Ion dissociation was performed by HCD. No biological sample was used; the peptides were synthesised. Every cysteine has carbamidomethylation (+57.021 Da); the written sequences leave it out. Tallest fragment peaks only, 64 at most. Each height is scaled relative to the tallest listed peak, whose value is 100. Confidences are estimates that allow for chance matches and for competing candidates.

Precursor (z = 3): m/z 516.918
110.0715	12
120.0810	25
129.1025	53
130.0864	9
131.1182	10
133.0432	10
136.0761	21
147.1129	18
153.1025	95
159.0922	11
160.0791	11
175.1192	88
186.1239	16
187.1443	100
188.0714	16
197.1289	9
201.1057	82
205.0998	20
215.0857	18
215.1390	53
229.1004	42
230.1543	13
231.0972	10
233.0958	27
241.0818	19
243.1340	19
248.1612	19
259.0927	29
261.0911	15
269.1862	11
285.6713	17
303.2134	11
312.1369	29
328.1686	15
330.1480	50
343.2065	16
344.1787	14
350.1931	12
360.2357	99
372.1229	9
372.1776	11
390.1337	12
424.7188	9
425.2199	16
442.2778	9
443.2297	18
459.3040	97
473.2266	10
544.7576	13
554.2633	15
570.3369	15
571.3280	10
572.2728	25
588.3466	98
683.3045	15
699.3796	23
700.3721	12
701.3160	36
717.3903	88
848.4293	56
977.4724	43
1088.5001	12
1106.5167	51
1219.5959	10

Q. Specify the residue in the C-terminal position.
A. Arginine, R.

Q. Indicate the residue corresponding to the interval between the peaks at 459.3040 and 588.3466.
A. The gap comes to 129.0426. The residue that fits is glutamate (E), residue mass 129.0426.

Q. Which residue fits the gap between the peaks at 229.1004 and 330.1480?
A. The peaks are 101.0476 apart, matching threonine (T) with residue mass 101.0477.

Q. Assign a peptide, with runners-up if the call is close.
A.
* PMTLEEMEEVGKR, 99%

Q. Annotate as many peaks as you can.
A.
187.14: int. TL-CO
360.24: y3
588.35: y5
459.30: y4
717.39: y6
175.12: y1
201.11: a2
848.43: y7
215.14: int. TL
1106.52: y9
330.15: b3
977.47: y8
229.10: b2
701.32: b6
312.14: b3-H2O
259.09: int. EE
233.10: int. MT
572.27: b5
699.38: y6-H2O
205.10: int. MT-CO
243.13: int. LE
241.08: int. EE-H2O
215.09: int. MT-H2O
443.23: b4
285.67: y5-H2O^2+
186.12: int. GK
343.21: y3-NH3
425.22: b4-H2O
570.34: y5-H2O
261.09: int. EM
554.26: b5-H2O
683.30: b6-H2O
344.18: int. TLE
544.76: y9-H2O^2+
230.15: y4^2+
1088.50: y9-H2O
390.13: int. EEM
350.19: y6-H2O^2+
303.21: y2
372.18: int. LEE
231.10: int. EE-CO
1219.60: y10
473.23: int. TLEE
372.12: int. EEM-H2O
442.28: y4-NH3
424.72: y7^2+
197.13: int. TL-H2O

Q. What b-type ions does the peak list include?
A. b2, b3, b4, b5 and b6.